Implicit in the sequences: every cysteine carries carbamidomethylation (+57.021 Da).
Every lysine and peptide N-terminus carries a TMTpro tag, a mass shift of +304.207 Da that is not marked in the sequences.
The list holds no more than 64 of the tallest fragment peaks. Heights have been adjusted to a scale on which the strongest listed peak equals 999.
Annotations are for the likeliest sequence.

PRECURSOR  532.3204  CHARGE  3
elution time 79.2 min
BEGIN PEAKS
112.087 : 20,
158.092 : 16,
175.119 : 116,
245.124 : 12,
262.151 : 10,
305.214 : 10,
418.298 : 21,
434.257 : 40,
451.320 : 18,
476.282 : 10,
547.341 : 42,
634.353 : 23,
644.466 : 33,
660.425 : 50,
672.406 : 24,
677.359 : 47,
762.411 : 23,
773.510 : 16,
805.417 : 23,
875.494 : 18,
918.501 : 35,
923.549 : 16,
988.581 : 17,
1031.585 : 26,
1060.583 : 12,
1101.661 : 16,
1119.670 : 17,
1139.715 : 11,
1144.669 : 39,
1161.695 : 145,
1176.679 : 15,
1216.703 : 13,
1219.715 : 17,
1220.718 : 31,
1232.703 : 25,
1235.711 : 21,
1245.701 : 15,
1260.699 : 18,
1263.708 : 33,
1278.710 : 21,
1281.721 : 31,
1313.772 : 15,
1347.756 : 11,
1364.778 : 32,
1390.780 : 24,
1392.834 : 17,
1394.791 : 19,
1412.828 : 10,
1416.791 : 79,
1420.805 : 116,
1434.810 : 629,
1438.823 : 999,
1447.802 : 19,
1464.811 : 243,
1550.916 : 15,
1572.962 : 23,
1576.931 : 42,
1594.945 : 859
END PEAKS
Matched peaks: nothing assigned
Likeliest peptide: unassigned
Precursor neutral mass: 1593.939 Da

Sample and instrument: The sample is from Rattus norvegicus. Sample details: material: hippocampus; time: aged (70 weeks old at start); tmt mix: ethanol gavage and water gavage rats; fraction: 11. The enzyme used for digestion was trypsin. Which instrument? Q Exactive HF.